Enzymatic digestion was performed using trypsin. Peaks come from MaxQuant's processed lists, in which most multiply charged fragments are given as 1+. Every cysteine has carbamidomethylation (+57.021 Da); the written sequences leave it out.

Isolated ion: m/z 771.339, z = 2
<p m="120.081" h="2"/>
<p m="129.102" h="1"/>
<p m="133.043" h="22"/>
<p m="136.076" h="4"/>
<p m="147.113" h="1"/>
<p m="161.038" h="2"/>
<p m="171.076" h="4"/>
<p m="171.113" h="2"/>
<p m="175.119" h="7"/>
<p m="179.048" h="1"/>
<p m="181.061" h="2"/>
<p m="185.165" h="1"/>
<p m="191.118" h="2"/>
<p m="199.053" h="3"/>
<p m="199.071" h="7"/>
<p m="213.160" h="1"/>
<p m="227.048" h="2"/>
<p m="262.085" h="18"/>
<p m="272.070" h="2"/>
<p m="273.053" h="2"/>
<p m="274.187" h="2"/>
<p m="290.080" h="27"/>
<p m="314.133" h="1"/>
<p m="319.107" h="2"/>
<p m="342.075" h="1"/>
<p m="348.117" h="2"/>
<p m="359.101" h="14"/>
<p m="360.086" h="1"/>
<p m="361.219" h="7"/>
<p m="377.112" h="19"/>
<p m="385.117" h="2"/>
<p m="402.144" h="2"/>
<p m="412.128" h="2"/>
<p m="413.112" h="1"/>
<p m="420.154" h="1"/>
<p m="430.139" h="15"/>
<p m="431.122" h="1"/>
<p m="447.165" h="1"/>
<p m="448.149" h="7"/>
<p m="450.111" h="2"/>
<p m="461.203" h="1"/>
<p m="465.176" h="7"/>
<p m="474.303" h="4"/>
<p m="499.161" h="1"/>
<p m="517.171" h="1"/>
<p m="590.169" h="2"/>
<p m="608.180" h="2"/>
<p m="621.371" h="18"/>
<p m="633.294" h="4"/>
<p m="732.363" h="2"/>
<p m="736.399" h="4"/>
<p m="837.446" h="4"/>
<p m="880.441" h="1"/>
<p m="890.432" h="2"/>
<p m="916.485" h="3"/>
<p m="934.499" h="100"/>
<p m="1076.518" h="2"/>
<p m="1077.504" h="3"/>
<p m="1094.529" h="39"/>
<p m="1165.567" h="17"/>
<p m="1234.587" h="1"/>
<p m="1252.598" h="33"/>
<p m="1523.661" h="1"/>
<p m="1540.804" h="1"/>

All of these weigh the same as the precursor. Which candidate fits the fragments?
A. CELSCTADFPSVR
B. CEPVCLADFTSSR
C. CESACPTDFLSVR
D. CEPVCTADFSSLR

Answer: C

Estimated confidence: 0.99
What each peak is: 175.12 is y1, 274.19 is y2, 361.22 is y3, 474.30 is y4, 621.37 is y5, 736.40 is y6, 837.45 is y7, 934.50 is y8, 1094.53 is y9, 1165.57 is y10, 1252.60 is y11, 290.08 is b2, 377.11 is b3, 448.15 is b4, 608.18 is b5, 916.49 is y8-H2O, 1076.52 is y9-H2O, 1077.50 is y9-NH3, 1234.59 is y11-H2O, 272.07 is b2-H2O, 359.10 is b3-H2O, 430.14 is b4-H2O, 590.17 is b5-H2O, 133.04 is a1, 262.09 is a2, 420.15 is a4, 314.13 is int(PTD), 319.11 is int(SAC), 461.20 is int(PTDF), 120.08 is Imm-F